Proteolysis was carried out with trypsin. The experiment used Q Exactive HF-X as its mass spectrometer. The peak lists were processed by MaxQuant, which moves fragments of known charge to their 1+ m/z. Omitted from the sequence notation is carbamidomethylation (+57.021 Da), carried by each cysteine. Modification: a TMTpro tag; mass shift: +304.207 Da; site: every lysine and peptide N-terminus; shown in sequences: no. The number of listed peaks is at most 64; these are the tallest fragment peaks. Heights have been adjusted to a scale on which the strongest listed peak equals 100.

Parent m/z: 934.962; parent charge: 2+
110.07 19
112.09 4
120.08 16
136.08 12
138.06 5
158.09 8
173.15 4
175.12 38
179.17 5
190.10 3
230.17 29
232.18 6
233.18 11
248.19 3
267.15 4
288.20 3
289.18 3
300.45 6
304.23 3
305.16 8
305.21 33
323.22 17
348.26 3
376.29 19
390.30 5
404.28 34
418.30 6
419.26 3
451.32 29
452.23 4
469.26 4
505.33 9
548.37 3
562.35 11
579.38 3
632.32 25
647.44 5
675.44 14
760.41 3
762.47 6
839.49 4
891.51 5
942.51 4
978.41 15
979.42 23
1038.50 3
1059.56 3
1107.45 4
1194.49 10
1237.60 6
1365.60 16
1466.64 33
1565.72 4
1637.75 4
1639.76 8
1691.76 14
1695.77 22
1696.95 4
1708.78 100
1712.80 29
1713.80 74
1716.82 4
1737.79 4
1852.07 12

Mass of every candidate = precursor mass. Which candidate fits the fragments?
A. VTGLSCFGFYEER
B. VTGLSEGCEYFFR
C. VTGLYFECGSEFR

It's B: VTGLSEGCEYFFR. For the b and y ions, the match counts are 8 for A, 13 for B and 6 for C.

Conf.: confident
Matched peaks:
m/z 175.12: y1 +R
m/z 469.26: y3 +FF
m/z 632.32: y4 +Y
m/z 978.41: y7 +GCE
m/z 1107.45: y8 +E
m/z 1194.49: y9 +S
m/z 404.28: b1 +V
m/z 505.33: b2 +T
m/z 562.35: b3 +G
m/z 675.44: b4 +L
m/z 762.47: b5 +S
m/z 891.51: b6 +E
m/z 1237.60: b9 +GCE
m/z 158.09: y1-NH3
m/z 305.16: y2-NH3
m/z 452.23: y3-NH3
m/z 376.29: a1
m/z 647.44: a4
m/z 112.09: imm(R-NH3)
m/z 120.08: imm(F)
m/z 136.08: imm(Y)
m/z 305.21: whole tag